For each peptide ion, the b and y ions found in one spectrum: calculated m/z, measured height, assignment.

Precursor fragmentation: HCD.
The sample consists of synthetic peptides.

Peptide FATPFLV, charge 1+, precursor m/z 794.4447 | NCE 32
219.113,0.290[b(2)]  231.170,0.310[y(2)]  320.160,0.190[b(3)]  378.239,0.120[y(3)]  417.213,0.040[b(4)]
475.292,1.000[y(4)]  564.282,0.110[b(5)]  576.339,0.200[y(5)]  677.366,0.060[b(6)]

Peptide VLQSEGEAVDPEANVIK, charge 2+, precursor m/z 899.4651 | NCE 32
147.113,0.090[y(1)]  213.160,0.330[b(2)]  260.197,0.130[y(2)]  341.218,0.280[b(3)]  359.265,0.060[y(3)]
428.250,0.070[b(4)]  473.308,0.170[y(4)]  544.345,0.190[y(5)]  557.293,0.040[b(5)]  614.314,0.020[b(6)]
743.357,0.030[b(7)]  770.441,1.000[y(7)]  814.394,0.040[b(8)]  885.468,0.320[y(8)]  913.463,0.010[b(9)]
984.536,0.170[y(9)]  1055.573,0.200[y(10)]  1184.616,0.050[y(11)]  1241.637,0.210[y(12)]  1370.680,0.070[y(13)]
1457.712,0.130[y(14)]

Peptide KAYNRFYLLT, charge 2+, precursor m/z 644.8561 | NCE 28
120.066,0.090[y(1)]  200.139,0.060[b(2)]  233.150,0.210[y(2)]  346.234,0.010[y(3)]  363.203,0.020[b(3)]
390.711,0.010[b(6)^2]  472.243,0.220[b(7)^2]  528.785,1.000[b(8)^2]  585.327,1.000[b(9)^2]  633.347,0.040[b(5)]
780.415,0.030[b(6)]  812.466,0.010[y(6)]  926.509,0.040[y(7)]  943.478,0.080[b(7)]  1056.562,0.190[b(8)]
1089.573,0.110[y(8)]  1160.610,0.070[y(9)]  1169.647,0.020[b(9)]

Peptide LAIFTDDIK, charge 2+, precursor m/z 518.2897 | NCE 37
147.113,0.350[y(1)]  185.128,1.000[b(2)]  260.197,0.800[y(2)]  298.213,0.080[b(3)]  375.224,0.270[y(3)]
490.251,0.200[y(4)]  591.298,0.570[y(5)]  738.367,0.700[y(6)]  851.451,0.260[y(7)]  922.488,0.160[y(8)]

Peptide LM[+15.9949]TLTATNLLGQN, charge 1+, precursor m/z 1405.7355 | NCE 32
133.061,0.030[y(1)]  261.127,0.660[b(2)]  318.141,0.300[y(3)]  362.174,1.000[b(3)]  431.225,0.370[y(4)]
475.258,0.310[b(4)]  544.309,0.110[y(5)]  576.306,0.240[b(5)]  647.343,0.220[b(6)]  658.352,0.050[y(6)]
748.391,0.120[b(7)]  759.400,0.040[y(7)]  862.434,0.300[b(8)]  975.518,0.450[b(9)]

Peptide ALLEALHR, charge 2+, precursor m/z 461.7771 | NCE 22
175.119,0.110[y(1)]  185.128,0.540[b(2)]  298.213,0.170[b(3)]  312.178,0.130[y(2)]  313.174,0.050[y(5)^2]
369.716,1.000[y(6)^2]  425.262,0.150[y(3)]  426.259,0.250[y(7)^2]  427.255,0.070[b(4)]  496.299,0.350[y(4)]
498.292,0.060[b(5)]  611.376,0.030[b(6)]  625.342,0.510[y(5)]  738.426,0.540[y(6)]  748.435,0.040[b(7)]

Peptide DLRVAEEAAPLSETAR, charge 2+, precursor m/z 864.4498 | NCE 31
175.119,0.050[y(1)]  347.204,0.030[y(3)]  385.219,0.030[b(3)]  684.367,0.030[b(6)]  750.394,0.030[y(14)^2]
773.415,0.060[y(7)]  806.936,1.000[y(15)^2]  813.410,0.040[b(7)]  844.452,0.030[y(8)]  884.447,0.020[b(8)]
915.489,0.070[y(9)]  955.484,0.070[b(9)]  1044.532,0.060[y(10)]  1173.575,0.030[y(11)]  1244.612,0.040[y(12)]
1343.680,0.030[y(13)]  1381.696,0.020[b(13)]

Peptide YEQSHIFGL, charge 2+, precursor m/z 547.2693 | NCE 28
132.102,0.450[y(1)]  189.123,1.000[y(2)]  293.113,0.990[b(2)]  323.135,0.110[b(5)^2]  336.192,0.360[y(3)]
379.677,0.150[b(6)^2]  401.216,0.060[y(7)^2]  421.172,0.090[b(3)]  449.276,0.040[y(4)]  453.211,0.040[b(7)^2]
465.738,0.030[y(8)^2]  481.722,0.080[b(8)^2]  508.204,0.030[b(4)]  586.335,0.230[y(5)]  645.263,0.610[b(5)]
673.367,0.340[y(6)]  758.347,0.720[b(6)]  801.425,0.820[y(7)]  905.415,0.470[b(7)]  930.468,0.430[y(8)]
962.437,0.290[b(8)]

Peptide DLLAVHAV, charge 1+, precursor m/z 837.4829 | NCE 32
189.123,0.010[y(2)]  229.118,0.200[b(2)]  326.182,1.000[y(3)]  342.202,0.550[b(3)]  413.239,0.730[b(4)]
425.251,0.160[y(4)]  496.288,0.090[y(5)]  512.308,0.220[b(5)]  609.372,0.030[y(6)]  649.367,0.430[b(6)]
720.404,0.260[b(7)]  722.456,0.040[y(7)]

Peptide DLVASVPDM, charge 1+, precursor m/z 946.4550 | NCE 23
229.118,0.067[b(2)]  328.187,0.333[b(3)]  362.138,1.000[y(3)]  399.224,0.533[b(4)]  486.256,0.500[b(5)]
548.238,0.067[y(5)]  585.324,0.733[b(6)]  619.276,0.067[y(6)]